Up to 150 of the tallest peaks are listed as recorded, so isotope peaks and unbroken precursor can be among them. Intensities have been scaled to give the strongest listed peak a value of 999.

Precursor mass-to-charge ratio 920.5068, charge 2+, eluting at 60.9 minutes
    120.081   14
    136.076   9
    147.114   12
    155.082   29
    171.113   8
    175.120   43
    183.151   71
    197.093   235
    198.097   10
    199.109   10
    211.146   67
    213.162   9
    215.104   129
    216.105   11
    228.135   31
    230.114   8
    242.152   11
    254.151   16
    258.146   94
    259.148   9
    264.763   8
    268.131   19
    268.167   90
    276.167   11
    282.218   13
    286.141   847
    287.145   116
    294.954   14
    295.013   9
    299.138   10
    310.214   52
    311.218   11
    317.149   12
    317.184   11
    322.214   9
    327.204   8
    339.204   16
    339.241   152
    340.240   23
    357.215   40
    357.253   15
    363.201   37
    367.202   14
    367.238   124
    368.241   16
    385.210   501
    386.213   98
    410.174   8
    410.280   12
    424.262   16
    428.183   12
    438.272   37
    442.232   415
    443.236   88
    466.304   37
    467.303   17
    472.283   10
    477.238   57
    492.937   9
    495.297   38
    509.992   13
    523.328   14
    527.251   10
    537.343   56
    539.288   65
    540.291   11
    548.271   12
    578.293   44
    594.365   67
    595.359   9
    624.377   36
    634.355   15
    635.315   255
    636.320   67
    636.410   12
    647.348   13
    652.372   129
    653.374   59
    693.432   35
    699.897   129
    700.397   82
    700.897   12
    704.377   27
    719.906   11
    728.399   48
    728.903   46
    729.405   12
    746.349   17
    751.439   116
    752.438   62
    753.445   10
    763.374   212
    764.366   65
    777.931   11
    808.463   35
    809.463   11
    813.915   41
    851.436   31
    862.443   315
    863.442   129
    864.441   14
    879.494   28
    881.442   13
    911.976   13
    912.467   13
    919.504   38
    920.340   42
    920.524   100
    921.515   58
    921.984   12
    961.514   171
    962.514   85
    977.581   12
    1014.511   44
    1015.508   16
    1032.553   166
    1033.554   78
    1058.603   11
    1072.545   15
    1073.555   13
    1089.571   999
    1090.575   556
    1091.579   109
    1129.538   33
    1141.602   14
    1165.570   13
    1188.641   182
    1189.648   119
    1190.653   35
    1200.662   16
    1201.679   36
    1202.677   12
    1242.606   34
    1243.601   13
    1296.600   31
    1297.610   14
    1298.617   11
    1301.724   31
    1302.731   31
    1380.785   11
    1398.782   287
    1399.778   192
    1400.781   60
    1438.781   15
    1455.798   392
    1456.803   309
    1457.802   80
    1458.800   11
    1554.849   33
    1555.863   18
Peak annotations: 175.120 is y1 +R, 276.167 is y2 +T, 363.201 is y3 +S, 578.293 is y5 +TN, 635.315 is y6 +G, 763.374 is y7 +Q, 862.443 is y8 +V, 961.514 is y9 +V, 1032.553 is y10 +A, 1089.571 is y11 +G, 1188.641 is y12 +V, 1301.724 is y13 +L, 1398.782 is y14 +P, 699.897 is y14²⁺, 1455.798 is y15 +G, 728.399 is y15²⁺, 777.931 is y16²⁺ +V, 215.104 is b2 +(ac)-TA, 286.141 is b3 +A, 385.210 is b4 +V, 442.232 is b5 +G, 539.288 is b6 +P, 652.372 is b7 +L, 751.439 is b8 +V, 808.463 is b9 +G, 879.494 is b10 +A, 746.349 is y7-NH3, 1072.545 is y11-NH3, 1438.781 is y15-NH3, 197.093 is b2-H2O, 268.131 is b3-H2O, 367.202 is b4-H2O, 634.355 is b7-H2O, 258.146 is a3, 357.215 is a4, 624.377 is a7, 155.082 is int GP, 171.113 is int AV, 183.151 is int PL-CO, 211.146 is int PL, 213.162 is int LV, 228.135 is int VQ, 242.152 is int AAV, 254.151 is int VGP, 268.167 is int GPL, 310.214 is int PLV, 327.204 is int VVQ, 367.238 is int VGPL, 438.272 is int PLVGA, 537.343 is int PLVGAV, 198.097 is b2-H2O iso1, 259.148 is a3 iso1, 287.145 is b3 iso1, 311.218 is int PLV iso1, 368.241 is int VGPL iso1, 386.213 is b4 iso1, 443.236 is b5 iso1, 540.291 is b6 iso1, 636.320 is y6 iso1, 653.374 is b7 iso1, 700.397 is y14²⁺ iso1, 700.897 is y14²⁺ iso2, 728.903 is y15²⁺ iso1, 729.405 is y15²⁺ iso2, 752.438 is b8 iso1, 753.445 is b8 iso2, 809.463 is b9 iso1, 863.442 is y8 iso1, 864.441 is y8 iso2, 962.514 is y9 iso1, 1033.554 is y10 iso1, 1073.555 is y11-NH3 iso1, 1090.575 is y11 iso1, 1091.579 is y11 iso2, 1189.648 is y12 iso1, 1190.653 is y12 iso2, 1302.731 is y13 iso1, 1399.778 is y14 iso1, 1400.781 is y14 iso2, 1456.803 is y15 iso1, 1457.802 is y15 iso2, 1458.800 is y15 iso3
Suggested sequence: (ac)-TAAVGPLVGAVVQGTNSTR
Certainty: near certain, 99%
Modifications: acetylation on the N-terminus
Calculated monoisotopic mass: 1838.9850 Da
Explained intensity: 85%
Cleavages seen: 16 of 18
From protein: Glycerol kinase 2 (GK2, Q14410)
Protein's organism: Homo sapiens
Observed mass: 1838.999 Da

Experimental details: Organism(s): Homo sapiens. Protease: trypsin. MS/MS fragmentation: HCD.